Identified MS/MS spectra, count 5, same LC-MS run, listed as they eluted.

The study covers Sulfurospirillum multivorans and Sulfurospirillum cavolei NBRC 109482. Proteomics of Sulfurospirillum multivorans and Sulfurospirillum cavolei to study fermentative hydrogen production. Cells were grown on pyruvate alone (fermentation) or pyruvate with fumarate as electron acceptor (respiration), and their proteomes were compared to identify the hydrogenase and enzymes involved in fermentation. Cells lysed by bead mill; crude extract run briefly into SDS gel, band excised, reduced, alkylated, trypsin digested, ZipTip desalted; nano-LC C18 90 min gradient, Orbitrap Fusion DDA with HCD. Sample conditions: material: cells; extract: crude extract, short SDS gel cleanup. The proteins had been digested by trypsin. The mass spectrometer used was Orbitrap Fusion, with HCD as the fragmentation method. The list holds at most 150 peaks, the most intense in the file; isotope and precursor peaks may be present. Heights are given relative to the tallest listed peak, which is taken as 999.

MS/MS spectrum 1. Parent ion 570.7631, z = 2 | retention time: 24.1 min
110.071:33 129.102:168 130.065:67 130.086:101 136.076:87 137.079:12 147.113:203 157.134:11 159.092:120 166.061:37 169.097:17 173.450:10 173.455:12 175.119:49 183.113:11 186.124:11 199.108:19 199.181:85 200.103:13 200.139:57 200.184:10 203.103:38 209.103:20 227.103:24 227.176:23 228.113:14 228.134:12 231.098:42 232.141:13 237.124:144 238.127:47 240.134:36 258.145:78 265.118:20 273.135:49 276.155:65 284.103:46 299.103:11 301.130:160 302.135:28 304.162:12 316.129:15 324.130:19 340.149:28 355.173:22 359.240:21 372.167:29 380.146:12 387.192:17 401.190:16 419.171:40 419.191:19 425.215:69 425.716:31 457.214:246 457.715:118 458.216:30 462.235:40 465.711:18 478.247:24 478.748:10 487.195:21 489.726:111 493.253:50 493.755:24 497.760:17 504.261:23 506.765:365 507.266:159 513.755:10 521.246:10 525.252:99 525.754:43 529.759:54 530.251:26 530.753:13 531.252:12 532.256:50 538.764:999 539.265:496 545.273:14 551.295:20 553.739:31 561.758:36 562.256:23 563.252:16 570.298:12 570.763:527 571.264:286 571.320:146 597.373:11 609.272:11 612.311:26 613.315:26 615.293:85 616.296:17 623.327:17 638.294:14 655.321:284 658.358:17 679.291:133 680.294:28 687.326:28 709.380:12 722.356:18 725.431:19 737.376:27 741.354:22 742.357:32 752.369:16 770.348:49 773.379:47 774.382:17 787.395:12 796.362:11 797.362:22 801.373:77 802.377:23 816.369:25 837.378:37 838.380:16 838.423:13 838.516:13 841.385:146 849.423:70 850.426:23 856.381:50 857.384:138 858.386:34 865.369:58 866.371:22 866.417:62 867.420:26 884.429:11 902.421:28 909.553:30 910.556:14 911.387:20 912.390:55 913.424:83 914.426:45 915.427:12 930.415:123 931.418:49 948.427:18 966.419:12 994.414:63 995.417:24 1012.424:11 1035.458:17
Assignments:
147.113,y1
276.155,y2
462.235,y3
609.272,y4
722.356,y5
837.378,y6
419.191,y6^2
419.171,b3
532.256,b4
679.291,b5
340.149,b5^2
865.369,b6
994.414,b7
129.102,y1-H2O
130.086,y1-NH3
258.145,y2-H2O
545.273,y4-CH4SO
658.358,y5-CH4SO
773.379,y6-CH4SO
387.192,y6-CH4SO^2
355.173,b3-CH4SO
615.293,b5-CH4SO
801.373,b6-CH4SO
930.415,b7-CH4SO
504.261,a4
966.419,a7
538.764,precursor-CH4SO^2
561.758,precursor-H2O^2
570.763,precursor^2
159.092,imm. W
539.265,precursor-CH4SO^2+i
562.256,precursor-H2O^2+i
571.264,precursor^2+i
616.296,b5-CH4SO+i
680.294,b5+i
774.382,y6-CH4SO+i
802.377,b6-CH4SO+i
838.380,y6+i
866.371,b6+i
931.418,b7-CH4SO+i
995.417,b7+i
Candidates:
* M[Oxidation]RDIM[Oxidation]WEK	99%

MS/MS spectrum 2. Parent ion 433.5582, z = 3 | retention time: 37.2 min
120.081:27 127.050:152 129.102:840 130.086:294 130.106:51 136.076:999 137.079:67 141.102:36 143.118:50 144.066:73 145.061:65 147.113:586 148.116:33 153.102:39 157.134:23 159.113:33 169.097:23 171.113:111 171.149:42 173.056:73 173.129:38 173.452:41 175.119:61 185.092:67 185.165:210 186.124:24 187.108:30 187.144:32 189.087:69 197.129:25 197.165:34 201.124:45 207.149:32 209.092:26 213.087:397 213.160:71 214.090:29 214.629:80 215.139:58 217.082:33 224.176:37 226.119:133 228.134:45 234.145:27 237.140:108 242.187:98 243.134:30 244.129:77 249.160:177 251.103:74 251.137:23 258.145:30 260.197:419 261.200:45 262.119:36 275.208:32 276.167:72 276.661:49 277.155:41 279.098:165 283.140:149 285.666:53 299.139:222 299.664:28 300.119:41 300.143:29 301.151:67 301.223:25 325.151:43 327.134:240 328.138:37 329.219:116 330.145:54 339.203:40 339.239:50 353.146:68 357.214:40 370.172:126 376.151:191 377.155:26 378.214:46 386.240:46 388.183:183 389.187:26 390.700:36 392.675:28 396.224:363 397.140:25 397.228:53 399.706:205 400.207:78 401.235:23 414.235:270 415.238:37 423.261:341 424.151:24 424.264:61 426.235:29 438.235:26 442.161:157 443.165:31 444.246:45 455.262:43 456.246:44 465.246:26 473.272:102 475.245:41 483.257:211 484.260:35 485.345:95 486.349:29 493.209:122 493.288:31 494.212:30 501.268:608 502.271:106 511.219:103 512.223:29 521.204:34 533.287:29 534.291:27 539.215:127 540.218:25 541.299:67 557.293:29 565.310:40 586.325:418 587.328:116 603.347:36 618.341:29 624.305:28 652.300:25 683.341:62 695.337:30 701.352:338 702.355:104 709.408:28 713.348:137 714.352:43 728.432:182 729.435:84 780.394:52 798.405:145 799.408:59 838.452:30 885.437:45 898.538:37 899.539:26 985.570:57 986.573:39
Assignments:
147.113,y1
260.197,y2
423.261,y3
586.325,y4
701.352,y5
798.405,y6
399.706,y6^2
885.437,y7
173.056,b2
301.151,b3
414.235,b4
501.268,b5
251.137,b5^2
299.664,b6^2
713.348,b7
129.102,y1-H2O
130.086,y1-NH3
242.187,y2-H2O
683.341,y5-H2O
780.394,y6-H2O
390.700,y6-H2O^2
283.140,b3-H2O
396.224,b4-H2O
483.257,b5-H2O
695.337,b7-H2O
145.061,a2
386.240,a4
473.272,a5
173.129,int LS-CO
185.092,int SP
201.124,int LS
213.087,int PD
244.129,int DK
249.160,int YI-CO
251.103,int DY-CO
277.155,int YI
279.098,int DY
299.139,int YY-CO
300.119,int SPD
327.134,int YY
329.219,int KLS
357.214,int DKL
376.151,int PDY
442.161,int DYY
444.246,int DKLS
539.215,int PDYY
652.300,int PDYYI
136.076,imm. Y
130.106,y1-H2O+i
137.079,imm. Y+i
148.116,y1+i
214.090,int PD+i
261.200,y2+i
300.143,int YY-CO+i
328.138,int YY+i
377.155,int PDY+i
397.228,b4-H2O+i
400.207,y6^2+i
415.238,b4+i
424.264,y3+i
443.165,int DYY+i
484.260,b5-H2O+i
502.271,b5+i
540.218,int PDYY+i
587.328,y4+i
702.355,y5+i
714.352,b7+i
799.408,y6+i
Candidates:
* GDKLSPDYYIK	99%
Further peaks fit a co-eluting peptide: LVVSGIGGEPLKK/3 at m/z 432.93, with b2 213.160, y2 275.208, y4 485.345, y7 728.432, y9 898.538, y10 985.570

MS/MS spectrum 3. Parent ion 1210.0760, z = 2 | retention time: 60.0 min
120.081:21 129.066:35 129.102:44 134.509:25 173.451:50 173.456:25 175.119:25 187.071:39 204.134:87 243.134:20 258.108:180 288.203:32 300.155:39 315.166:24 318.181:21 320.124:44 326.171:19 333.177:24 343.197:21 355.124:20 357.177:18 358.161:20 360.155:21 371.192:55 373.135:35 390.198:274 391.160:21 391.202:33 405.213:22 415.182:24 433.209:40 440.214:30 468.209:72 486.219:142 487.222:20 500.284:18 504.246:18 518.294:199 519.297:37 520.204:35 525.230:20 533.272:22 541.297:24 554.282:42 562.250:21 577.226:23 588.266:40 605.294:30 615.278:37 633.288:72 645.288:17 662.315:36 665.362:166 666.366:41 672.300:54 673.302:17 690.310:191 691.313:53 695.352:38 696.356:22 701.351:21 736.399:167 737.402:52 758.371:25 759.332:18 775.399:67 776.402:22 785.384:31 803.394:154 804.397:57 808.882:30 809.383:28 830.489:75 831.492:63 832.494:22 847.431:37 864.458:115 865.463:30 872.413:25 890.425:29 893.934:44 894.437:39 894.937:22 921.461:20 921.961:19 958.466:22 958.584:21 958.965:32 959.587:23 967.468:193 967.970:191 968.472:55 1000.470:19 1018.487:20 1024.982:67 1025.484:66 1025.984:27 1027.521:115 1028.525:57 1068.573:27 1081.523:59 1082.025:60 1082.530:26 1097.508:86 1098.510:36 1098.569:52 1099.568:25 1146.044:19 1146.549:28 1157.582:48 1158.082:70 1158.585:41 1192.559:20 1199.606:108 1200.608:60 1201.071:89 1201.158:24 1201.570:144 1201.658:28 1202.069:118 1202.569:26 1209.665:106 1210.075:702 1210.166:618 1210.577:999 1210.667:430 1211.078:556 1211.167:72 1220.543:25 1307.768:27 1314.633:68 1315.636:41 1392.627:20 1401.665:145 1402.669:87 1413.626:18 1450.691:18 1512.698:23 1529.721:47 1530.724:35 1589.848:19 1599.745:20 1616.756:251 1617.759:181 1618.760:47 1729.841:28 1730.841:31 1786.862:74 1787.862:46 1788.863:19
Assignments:
204.134,y2
333.177,y3
390.198,y4
518.294,y5
665.362,y6
736.399,y7
864.458,y8
1027.521,y9
1199.606,y11
1314.633,y12
1401.665,y13
1529.721,y14
1616.756,y15
808.882,y15^2
1729.841,y16
1786.862,y17
893.934,y17^2
967.468,y18^2
1024.982,y19^2
1081.523,y20^2
1146.044,y21^2
129.066,b2
258.108,b3
371.192,b4
486.219,b5
633.288,b6
690.310,b7
803.394,b8
890.425,b9
1018.487,b10
1220.543,b12
1392.627,b14
129.102,y1-H2O
315.166,y3-H2O
500.284,y5-H2O
847.431,y8-NH3
1512.698,y14-NH3
958.466,y18-H2O^2
468.209,b5-H2O
615.278,b6-H2O
672.300,b7-H2O
785.384,b8-H2O
872.413,b9-H2O
1000.470,b10-H2O
343.197,a4
605.294,a6
662.315,a7
775.399,a8
1201.071,precursor-H2O^2
1201.570,precursor-NH3^2
1210.075,precursor^2
187.071,int GE
243.134,int EL
300.155,int GEL
318.181,int FGI
320.124,int DFG
358.161,int ELD
405.213,int FGIS
415.182,int GELD
433.209,int LDFG
120.081,imm. F
391.202,y4+i
487.222,b5+i
519.297,y5+i
666.366,y6+i
673.302,b7-H2O+i
691.313,b7+i
737.402,y7+i
776.402,a8+i
804.397,b8+i
809.383,y15^2+i
865.463,y8+i
894.437,y17^2+i
894.937,y17^2+2i
958.965,y18-H2O^2+i
967.970,y18^2+i
968.472,y18^2+2i
1025.484,y19^2+i
1025.984,y19^2+2i
1028.525,y9+i
1082.025,y20^2+i
1082.530,y20^2+2i
1146.549,y21^2+i
1200.608,y11+i
1202.069,precursor-NH3^2+i
1202.569,precursor-NH3^2+2i
1210.577,precursor^2+i
1211.078,precursor^2+2i
1315.636,y12+i
1402.669,y13+i
1530.724,y14+i
1617.759,y15+i
1618.760,y15+2i
1730.841,y16+i
1787.862,y17+i
1788.863,y17+2i
Candidates:
* AGELDFGISQSDTAYQAFKGEGK	99%

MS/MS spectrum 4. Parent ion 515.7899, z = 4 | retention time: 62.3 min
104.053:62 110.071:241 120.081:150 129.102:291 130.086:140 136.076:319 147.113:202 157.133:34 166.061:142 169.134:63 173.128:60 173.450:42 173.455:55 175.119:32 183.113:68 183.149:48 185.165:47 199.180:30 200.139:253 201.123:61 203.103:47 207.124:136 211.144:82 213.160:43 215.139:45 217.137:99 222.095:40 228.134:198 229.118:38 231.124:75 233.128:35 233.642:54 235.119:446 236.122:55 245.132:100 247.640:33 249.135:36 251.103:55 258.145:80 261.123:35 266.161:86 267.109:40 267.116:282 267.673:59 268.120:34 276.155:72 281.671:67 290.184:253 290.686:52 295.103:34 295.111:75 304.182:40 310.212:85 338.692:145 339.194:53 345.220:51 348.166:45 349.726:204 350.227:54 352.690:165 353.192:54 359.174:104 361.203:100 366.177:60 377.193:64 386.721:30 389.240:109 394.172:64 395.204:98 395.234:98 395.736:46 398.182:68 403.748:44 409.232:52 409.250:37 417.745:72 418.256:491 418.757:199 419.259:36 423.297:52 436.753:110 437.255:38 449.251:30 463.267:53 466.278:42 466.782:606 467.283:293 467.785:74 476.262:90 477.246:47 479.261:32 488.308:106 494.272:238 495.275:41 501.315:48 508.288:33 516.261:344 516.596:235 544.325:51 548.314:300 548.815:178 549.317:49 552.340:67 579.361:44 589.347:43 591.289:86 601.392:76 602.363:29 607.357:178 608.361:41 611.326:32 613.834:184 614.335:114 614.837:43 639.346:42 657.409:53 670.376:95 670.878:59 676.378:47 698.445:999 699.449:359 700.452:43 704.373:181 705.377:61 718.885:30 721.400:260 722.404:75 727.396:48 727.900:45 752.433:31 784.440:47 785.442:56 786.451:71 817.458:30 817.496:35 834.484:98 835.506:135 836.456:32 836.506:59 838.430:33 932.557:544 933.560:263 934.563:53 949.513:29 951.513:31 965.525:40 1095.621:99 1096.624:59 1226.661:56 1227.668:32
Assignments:
147.113,y1
276.155,y2
389.240,y3
488.308,y4
601.392,y5
698.445,y6
349.726,y6^2
835.506,y7
418.256,y7^2
932.557,y8
466.782,y8^2
1095.621,y9
548.314,y9^2
1226.661,y10
613.834,y10^2
670.376,y11^2
727.396,y12^2
266.161,b2
395.204,b3
494.272,b4
247.640,b4^2
607.357,b5
304.182,b5^2
721.400,b6
361.203,b6^2
834.484,b7
417.745,b7^2
965.525,b8
836.456,b14^2
129.102,y1-H2O
130.086,y1-NH3
258.145,y2-H2O
817.496,y7-H2O
409.250,y7-H2O^2
718.885,y12-NH3^2
249.135,b2-NH3
377.193,b3-H2O
476.262,b4-H2O
477.246,b4-NH3
589.347,b5-H2O
704.373,b6-NH3
352.690,b6-NH3^2
817.458,b7-NH3
409.232,b7-NH3^2
466.278,a4
579.361,a5
183.149,int PL-CO
185.165,int VL-CO
200.139,int LN-CO
201.123,int EV-CO
207.124,int PH-CO
211.144,int PL
213.160,int VL
217.137,int LM-CO
228.134,int LN
229.118,int EV
233.128,int YP-CO
235.119,int PH
245.132,int LM
261.123,int YP
267.109,int HE
267.116,int MY-CO
295.111,int MY
310.212,int PLV
348.166,int HEV-H2O
359.174,int NLM
366.177,int HEV
398.182,int YPH
423.297,int PLVL
479.261,int HEVL
544.325,int PHPLV
552.340,int PLVLE
657.409,int PHPLVL
104.053,imm. M
110.071,imm. H
136.076,imm. Y
236.122,int PH+i
268.120,int MY-CO+i
350.227,y6^2+i
353.192,b6-NH3^2+i
418.757,y7^2+i
419.259,y7^2+2i
467.283,y8^2+i
467.785,y8^2+2i
495.275,b4+i
548.815,y9^2+i
549.317,y9^2+2i
608.361,b5+i
614.335,y10^2+i
614.837,y10^2+2i
670.878,y11^2+i
699.449,y6+i
700.452,y6+2i
705.377,b6-NH3+i
722.404,b6+i
727.900,y12^2+i
836.506,y7+i
933.560,y8+i
934.563,y8+2i
1096.624,y9+i
1227.668,y10+i
Candidates:
* KHEVLNLMYPHPLVLEK	99%

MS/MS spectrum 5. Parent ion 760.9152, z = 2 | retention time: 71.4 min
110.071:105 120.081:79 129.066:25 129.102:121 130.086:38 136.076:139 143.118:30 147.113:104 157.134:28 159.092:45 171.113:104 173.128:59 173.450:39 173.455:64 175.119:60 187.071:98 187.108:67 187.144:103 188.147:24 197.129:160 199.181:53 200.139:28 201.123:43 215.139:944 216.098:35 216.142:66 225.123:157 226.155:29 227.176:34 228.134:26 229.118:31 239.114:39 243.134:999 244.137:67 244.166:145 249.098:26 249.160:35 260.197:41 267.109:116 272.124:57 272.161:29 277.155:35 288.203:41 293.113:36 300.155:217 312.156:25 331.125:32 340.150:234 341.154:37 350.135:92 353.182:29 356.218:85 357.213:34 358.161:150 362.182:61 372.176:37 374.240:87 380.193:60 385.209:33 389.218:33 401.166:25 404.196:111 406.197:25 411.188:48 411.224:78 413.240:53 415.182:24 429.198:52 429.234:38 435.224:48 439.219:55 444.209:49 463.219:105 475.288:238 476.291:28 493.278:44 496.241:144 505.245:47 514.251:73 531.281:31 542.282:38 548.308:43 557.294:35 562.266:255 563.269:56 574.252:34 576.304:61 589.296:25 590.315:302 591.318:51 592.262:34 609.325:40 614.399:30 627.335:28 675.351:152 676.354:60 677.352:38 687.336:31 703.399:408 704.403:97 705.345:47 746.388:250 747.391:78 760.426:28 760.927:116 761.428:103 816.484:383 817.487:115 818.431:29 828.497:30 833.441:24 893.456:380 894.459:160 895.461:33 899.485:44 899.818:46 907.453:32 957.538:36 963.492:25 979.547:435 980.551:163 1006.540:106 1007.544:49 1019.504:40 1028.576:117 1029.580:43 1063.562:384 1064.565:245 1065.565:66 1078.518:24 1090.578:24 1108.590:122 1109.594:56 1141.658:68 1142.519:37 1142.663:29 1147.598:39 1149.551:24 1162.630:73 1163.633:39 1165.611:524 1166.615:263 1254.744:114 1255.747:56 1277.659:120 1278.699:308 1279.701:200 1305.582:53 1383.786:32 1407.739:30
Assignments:
147.113,y1
260.197,y2
374.240,y3
475.288,y4
590.315,y5
703.399,y6
816.484,y7
979.547,y8
1108.590,y9
1165.611,y10
1278.699,y11
1407.739,y12
243.134,b2
356.218,b3
413.240,b4
542.282,b5
705.345,b6
818.431,b7
1147.598,b10
129.102,y1-H2O
130.086,y1-NH3
357.213,y3-NH3
1090.578,y9-H2O
225.123,b2-H2O
687.336,b6-H2O
215.139,a2
677.352,a6
143.118,int LG-CO
171.113,int LG
187.071,int GE
199.181,int LL-CO
200.139,int NI-CO
201.123,int LD-CO
216.098,int TN
227.176,int LL
228.134,int NI
229.118,int LD
249.160,int YL-CO
277.155,int YL
293.113,int EY
300.155,int ELG
331.125,int DTN
350.135,int GEY
406.197,int EYL
429.198,int ELGE
444.209,int LDTN
463.219,int LGEY
136.076,imm. Y
216.142,a2+i
244.137,b2+i
476.291,y4+i
591.318,y5+i
704.403,y6+i
817.487,y7+i
980.551,y8+i
1109.594,y9+i
1166.615,y10+i
1279.701,y11+i
Candidates:
* LELGEYLLDTNIK	99%
Further peaks fit a co-eluting peptide: EIDVGLFALGTC[Carbamidomethyl]PK/2 at m/z 760.40, with y2 244.166, b3 358.161, y3 404.196, y4 505.245, b5 514.251, y5 562.266, b6 627.335, y6 675.351, y7 746.388, y8 893.456, y9 1006.540, y10 1063.562, y11 1162.630, y12 1277.659